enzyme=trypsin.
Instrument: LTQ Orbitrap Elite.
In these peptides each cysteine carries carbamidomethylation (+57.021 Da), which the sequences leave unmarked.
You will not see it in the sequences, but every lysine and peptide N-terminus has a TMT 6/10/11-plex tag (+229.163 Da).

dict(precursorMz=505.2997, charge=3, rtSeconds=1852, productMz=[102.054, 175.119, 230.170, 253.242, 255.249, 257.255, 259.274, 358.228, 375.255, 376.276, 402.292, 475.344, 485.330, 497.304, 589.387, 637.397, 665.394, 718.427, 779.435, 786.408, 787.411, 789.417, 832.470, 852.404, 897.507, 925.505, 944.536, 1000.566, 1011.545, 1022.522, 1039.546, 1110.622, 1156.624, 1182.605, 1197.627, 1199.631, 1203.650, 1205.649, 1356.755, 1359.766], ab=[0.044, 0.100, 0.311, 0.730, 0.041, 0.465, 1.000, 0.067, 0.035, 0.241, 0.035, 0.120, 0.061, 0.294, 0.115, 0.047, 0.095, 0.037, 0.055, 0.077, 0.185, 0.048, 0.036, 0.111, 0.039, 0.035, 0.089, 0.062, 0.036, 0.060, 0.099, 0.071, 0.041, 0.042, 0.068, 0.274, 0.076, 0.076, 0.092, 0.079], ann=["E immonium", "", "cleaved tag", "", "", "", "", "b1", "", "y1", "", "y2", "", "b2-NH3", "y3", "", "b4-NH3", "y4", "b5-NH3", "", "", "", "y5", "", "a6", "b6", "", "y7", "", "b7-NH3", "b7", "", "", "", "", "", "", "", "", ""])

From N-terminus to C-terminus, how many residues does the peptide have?
A total of 9 residues.

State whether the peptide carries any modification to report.
Nope.

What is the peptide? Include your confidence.
QRPANENVK
How sure: very strong
Competing matches: none close

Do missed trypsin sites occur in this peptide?
None.